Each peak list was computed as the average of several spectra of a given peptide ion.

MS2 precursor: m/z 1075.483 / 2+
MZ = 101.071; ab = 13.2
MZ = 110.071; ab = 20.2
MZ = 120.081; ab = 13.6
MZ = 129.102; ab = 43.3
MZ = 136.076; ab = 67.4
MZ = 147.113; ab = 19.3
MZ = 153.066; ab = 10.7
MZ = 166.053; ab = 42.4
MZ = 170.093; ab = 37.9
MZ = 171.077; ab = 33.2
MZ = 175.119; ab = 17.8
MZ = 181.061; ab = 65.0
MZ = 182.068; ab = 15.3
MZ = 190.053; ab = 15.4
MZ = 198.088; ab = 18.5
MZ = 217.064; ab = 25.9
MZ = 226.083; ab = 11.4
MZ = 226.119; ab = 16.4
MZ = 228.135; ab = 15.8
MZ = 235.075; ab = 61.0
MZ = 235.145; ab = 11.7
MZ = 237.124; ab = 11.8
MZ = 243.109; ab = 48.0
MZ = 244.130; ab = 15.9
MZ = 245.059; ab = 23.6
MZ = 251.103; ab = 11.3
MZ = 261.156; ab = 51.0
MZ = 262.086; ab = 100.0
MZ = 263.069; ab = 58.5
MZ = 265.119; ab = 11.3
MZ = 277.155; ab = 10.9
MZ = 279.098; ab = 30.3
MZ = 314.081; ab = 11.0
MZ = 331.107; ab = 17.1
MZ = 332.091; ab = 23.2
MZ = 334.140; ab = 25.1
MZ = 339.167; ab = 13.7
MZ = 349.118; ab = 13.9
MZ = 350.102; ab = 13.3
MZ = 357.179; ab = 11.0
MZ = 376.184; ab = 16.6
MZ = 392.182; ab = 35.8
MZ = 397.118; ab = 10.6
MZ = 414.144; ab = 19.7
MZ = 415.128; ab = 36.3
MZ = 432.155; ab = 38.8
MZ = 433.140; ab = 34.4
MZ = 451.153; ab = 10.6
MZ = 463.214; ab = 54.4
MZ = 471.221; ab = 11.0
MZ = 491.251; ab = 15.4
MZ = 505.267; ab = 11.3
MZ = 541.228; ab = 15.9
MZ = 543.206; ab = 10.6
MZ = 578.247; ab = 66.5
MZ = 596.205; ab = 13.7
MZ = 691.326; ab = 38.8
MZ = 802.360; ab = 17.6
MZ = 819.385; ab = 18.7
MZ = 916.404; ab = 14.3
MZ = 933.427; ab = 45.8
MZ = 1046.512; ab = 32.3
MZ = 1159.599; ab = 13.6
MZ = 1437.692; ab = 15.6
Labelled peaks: 147.113 y1 +K | 261.156 y2 +N | 376.184 y3 +D | 463.214 y4 +S | 578.247 y5 +D | 691.326 y6 +I | 819.385 y7 +Q | 933.427 y8 +N | 1046.512 y9 +I | 1159.599 y10 +I | 1437.692 y12 +DY | 263.069 b2 +N(deam)M(ox) | 350.102 b3 +S | 451.153 b4 +T | 129.102 y1-H2O | 244.130 y2-NH3 | 802.360 y7-NH3 | 916.404 y8-NH3 | 245.059 b2-H2O | 332.091 b3-H2O | 433.140 b4-H2O | 596.205 b5-H2O | 235.075 a2 | 228.135 internal IN | 237.124 internal TY-CO | 243.109 internal NQ | 251.103 internal DY-CO | 265.119 internal TY | 277.155 internal YI | 279.098 internal DY | 357.179 internal QID | 392.182 internal DYI | 471.221 internal NQID | 491.251 internal VDYI | 505.267 internal DYII | 541.228 internal YVDY | 101.071 Q immonium | 136.076 Y immonium
Putative IDs:
1. N(deam)M(ox)STYVDYIINQIDSDNK | 99%
Share of listed intensity explained: 61%; Protein match: Outer membrane porin F (ompF, P02931); Protein's organism: Escherichia coli; Stretches of unproven order: N1-M2, Y5-V6, D7-Y8

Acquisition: The material is from Escherichia coli. The spectra were recorded with HCD fragmentation.